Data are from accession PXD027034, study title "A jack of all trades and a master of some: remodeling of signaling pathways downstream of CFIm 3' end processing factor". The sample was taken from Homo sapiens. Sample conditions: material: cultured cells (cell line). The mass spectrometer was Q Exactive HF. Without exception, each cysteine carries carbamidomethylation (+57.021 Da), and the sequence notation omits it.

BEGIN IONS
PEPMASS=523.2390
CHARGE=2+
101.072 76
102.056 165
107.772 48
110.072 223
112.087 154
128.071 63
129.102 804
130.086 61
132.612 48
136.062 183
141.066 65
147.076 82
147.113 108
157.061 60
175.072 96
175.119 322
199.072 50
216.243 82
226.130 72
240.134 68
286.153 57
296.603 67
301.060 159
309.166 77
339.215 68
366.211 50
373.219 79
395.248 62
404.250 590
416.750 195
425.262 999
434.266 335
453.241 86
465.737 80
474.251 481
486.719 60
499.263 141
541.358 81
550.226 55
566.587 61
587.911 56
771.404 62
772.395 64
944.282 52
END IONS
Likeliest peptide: no peptide assigned